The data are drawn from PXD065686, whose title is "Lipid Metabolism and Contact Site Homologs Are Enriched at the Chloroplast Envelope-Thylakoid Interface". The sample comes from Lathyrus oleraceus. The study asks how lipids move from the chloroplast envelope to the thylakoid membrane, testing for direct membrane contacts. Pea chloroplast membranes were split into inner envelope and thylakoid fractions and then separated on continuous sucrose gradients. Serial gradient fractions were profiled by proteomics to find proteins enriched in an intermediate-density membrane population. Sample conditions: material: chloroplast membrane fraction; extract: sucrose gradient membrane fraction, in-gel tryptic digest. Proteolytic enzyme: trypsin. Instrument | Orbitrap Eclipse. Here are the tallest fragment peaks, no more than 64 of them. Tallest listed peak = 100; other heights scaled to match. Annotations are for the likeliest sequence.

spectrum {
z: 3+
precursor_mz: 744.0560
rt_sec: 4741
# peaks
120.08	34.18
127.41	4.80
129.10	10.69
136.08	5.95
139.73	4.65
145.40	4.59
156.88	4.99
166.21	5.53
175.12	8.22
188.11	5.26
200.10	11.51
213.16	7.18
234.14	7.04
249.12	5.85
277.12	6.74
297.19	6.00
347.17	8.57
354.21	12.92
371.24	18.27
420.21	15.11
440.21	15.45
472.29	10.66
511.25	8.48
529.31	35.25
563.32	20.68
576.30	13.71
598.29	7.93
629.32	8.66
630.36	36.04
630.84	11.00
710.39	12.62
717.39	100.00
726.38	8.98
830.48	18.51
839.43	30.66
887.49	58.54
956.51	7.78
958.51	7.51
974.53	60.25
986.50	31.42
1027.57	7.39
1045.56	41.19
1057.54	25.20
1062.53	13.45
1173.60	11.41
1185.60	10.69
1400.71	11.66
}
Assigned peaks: {"immonium F": 120.08, "immonium Y": 136.08, "y(1)": 175.12, "internal-AQ": 200.10, "internal-FE-CO": 249.12, "internal-FE": 277.12, "internal-FAQ": 347.17, "y(3)-NH3": 354.21, "y(3)": 371.24, "y(4)": 472.29, "y(5)": 529.31, "b(5)": 563.32, "y(6)": 630.36, "b(6)": 710.39, "y(7)": 717.39, "y(8)": 830.48, "b(7)": 839.43, "y(9)": 887.49, "y(10)-H2O": 956.51, "a(8)": 958.51, "y(10)": 974.53, "b(8)": 986.50, "y(11)-H2O": 1027.57, "y(11)": 1045.56, "b(9)": 1057.54, "b(10)": 1185.60}
Assignment: KYTAVFEFAQASGISTGTPVR
Match confidence: 0.99
Competing matches: nothing close
Molecular formula: C101H156N26O31; Monoisotopic mass: 2229.1430 Da; Precursor mass error: +1.4 ppm; Source protein: Protein TRIGALACTOSYLDIACYLGLYCEROL 2 (KIW84_020685, A0A9D5B2Y1); Measured neutral mass: 2229.146 Da